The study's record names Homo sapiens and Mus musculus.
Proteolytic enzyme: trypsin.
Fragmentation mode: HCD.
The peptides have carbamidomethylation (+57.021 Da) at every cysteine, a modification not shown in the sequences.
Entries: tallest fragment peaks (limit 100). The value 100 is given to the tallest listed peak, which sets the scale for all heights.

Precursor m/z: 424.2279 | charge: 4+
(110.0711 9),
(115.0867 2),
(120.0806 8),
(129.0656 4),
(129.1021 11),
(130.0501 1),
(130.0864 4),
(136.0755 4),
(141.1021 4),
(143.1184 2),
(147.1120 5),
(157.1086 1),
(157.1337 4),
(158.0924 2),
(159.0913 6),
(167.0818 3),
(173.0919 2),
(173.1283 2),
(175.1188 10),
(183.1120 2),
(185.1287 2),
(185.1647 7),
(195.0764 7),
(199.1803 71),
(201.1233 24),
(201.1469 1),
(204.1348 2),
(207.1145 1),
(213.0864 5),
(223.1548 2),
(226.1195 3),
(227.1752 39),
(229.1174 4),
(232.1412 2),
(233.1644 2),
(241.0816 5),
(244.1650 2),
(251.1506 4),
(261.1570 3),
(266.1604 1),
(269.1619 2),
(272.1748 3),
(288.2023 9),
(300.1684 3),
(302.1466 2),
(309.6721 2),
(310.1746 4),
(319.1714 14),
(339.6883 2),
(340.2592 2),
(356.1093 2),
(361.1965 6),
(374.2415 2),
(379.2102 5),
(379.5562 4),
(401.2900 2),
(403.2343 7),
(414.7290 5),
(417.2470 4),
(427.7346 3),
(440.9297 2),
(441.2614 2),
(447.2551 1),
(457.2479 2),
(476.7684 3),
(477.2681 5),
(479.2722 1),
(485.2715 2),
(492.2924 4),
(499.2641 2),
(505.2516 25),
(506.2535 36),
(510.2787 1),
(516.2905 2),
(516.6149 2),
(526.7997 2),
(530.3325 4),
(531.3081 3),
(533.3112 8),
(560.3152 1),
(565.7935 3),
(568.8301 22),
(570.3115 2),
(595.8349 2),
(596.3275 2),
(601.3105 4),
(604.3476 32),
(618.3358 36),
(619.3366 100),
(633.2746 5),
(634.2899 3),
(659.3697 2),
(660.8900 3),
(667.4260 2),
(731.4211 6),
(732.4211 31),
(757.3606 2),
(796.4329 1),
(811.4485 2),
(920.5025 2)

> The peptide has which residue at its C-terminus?
R = arginine.

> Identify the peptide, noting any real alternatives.
1. EEDLAALRHEIELR - confident, 99%

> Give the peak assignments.
110.0711 = imm(H); 157.1086 = y1-H2O; 158.0924 = y1-NH3; 175.1188 = y1; 241.0816 = b2-H2O; 288.2023 = y2; 356.1093 = b3-H2O; 379.5562 = y9+++; 403.2343 = y10+++; 417.2470 = y3; 440.9297 = y11+++; 441.2614 = y11+++ iso1; 476.7684 = y7++; 479.2722 = y12+++; 530.3325 = y4; 533.3112 = y8++; 560.3152 = y9-NH3++; 568.8301 = y9++; 595.8349 = y10-NH3++; 604.3476 = y10++; 659.3697 = y5; 660.8900 = y11++; 796.4329 = y6

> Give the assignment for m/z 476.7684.
Identity of m/z 476.7684: y7++ - the last 7 residues (RHEIELR), charge 2+.